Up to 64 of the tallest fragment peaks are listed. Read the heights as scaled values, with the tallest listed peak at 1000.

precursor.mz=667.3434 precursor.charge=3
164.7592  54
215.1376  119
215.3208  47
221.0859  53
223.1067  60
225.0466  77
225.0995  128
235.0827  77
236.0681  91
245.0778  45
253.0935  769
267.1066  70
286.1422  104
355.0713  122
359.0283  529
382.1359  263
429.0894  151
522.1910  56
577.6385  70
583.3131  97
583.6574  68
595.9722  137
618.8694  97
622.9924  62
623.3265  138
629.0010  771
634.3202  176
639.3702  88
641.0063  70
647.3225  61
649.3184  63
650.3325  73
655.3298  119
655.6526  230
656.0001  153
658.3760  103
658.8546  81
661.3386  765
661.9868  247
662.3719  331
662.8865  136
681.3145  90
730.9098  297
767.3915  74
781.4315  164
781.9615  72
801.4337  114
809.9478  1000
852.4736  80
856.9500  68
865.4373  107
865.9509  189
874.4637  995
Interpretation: DHEGTHSTKRGHAKSRPV
Probability: 0.90
Also possible: none in contention
PTMs: none
Calculated mass: 1999.0096 Da
Share of listed intensity explained: 62%
Protein's organism: Homo sapiens
Fragment ions:
y15++	809.95
y16++	874.46
y17+++	629.00
b2+	253.09
precursor-H2O+++	661.34
y12++	662.37
y13++	730.91
b3+	382.14
y16-NH3++	865.95
y14++	781.43
a2+	225.10
y2+	215.14
y15-NH3++	801.43
y16+++	583.31
y11++	618.87
b2-H2O+	235.08
int. HE	267.11
b5-H2O+	522.19

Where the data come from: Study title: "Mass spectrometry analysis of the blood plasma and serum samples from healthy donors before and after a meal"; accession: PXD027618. The sample analysed here came from Homo sapiens. Sample conditions: material: blood serum; clinical group: healthy; extract: endogenous peptides (below 10 kDa ultrafiltrate, C18 desalted). Was there a digestion step? No, the peptides were measured without protease treatment. The mass spectrometer used for acquisition was Q Exactive HF.